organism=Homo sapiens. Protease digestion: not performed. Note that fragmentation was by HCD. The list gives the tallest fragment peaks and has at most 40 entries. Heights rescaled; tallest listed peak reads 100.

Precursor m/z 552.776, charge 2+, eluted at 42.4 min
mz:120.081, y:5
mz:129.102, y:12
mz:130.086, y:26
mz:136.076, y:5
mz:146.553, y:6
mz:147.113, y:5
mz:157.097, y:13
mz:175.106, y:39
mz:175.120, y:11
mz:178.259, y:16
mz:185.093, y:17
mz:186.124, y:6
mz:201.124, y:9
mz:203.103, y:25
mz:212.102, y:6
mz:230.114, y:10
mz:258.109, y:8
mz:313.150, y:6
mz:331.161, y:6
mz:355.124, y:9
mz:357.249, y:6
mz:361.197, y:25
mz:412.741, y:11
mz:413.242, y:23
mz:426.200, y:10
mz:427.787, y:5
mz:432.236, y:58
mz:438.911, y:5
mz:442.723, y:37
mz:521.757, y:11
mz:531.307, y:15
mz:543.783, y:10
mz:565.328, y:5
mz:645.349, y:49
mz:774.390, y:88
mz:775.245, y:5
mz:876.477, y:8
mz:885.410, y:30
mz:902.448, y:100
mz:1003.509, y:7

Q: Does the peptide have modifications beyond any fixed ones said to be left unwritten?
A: No, none to report.

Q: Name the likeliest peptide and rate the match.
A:
1. TTQENVAWR | 0.99

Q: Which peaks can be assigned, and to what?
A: 175.106: a2 | 175.120: y1 | 185.093: b2-H2O | 203.103: b2 | 212.102: int(TQ-H2O) | 230.114: int(TQ) | 258.109: int(QE) | 313.150: b3-H2O | 331.161: b3 | 361.197: y2 | 432.236: y3 | 442.723: y7-H2O²⁺ | 531.307: y4 | 645.349: y5 | 774.390: y6 | 885.410: y7-NH3 | 902.448: y7 | 1003.509: y8

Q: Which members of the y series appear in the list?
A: y1, y2, y3, y4, y5, y6, y7 and y8.

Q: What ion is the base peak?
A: The peak at m/z 902.448 is assigned to y7, which represents the last 7 residues (QENVAWR), charge 1+.

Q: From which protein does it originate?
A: Ubiquinol-cytochrome-c reductase complex assembly factor 3 (UQCC3, Q6UW78), residues 69 to 77.

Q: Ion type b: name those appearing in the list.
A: b2 and b3.